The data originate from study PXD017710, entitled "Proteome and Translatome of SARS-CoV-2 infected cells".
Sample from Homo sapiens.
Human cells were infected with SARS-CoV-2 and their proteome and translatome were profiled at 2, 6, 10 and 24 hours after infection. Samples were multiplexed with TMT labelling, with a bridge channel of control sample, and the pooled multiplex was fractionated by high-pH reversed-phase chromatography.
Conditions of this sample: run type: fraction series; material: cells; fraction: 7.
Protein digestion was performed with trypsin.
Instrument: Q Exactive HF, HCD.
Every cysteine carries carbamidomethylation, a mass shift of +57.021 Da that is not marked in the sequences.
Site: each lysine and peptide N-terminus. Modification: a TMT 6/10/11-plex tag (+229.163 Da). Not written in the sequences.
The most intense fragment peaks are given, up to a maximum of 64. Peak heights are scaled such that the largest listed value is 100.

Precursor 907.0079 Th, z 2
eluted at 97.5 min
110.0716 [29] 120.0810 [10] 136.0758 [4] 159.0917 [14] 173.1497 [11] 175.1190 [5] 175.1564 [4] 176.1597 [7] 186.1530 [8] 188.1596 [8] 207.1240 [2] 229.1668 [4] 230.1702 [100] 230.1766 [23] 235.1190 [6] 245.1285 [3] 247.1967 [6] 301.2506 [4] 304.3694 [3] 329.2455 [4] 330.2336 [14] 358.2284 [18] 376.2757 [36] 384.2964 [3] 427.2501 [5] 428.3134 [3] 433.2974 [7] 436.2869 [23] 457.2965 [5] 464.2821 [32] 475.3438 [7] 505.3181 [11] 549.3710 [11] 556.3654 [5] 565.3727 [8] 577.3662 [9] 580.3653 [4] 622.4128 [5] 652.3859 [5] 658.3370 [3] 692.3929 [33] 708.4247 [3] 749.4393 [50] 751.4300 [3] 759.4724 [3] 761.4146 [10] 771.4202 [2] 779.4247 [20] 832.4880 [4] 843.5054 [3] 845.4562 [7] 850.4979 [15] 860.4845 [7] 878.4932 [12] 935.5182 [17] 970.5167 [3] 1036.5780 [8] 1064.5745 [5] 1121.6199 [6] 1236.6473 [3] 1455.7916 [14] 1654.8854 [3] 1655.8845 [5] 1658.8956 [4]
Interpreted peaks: 376.2757 y1 +K | 505.3181 y2 +E | 652.3859 y3 +F | 749.4393 y4 +P | 935.5182 y5 +W | 1121.6199 y7 +SV | 1236.6473 y8 +D | 464.2821 b2 +PH | 577.3662 b3 +I | 692.3929 b4 +D | 779.4247 b5 +S | 878.4932 b6 +V | 1064.5745 b7 +W | 761.4146 b5-H2O | 860.4845 b6-H2O | 436.2869 a2 | 549.3710 a3 | 751.4300 a5 | 850.4979 a6 | 1036.5780 a7 | 245.1285 int PF | 110.0716 Imm-H | 120.0810 Imm-F | 159.0917 Imm-W | 230.1702 intact tag
Sequence: PHIDSVWPFEK 0.99
Theoretical neutral mass: 1811.9976 Da | Precursor mass error: +2.0 ppm | Matched intensity: 66% | Protein match: Synaptic vesicle membrane protein VAT-1 homolog (VAT1, Q99536) | Residues: 356-366 | Organism: Homo sapiens | Observed mass: 1812.001 Da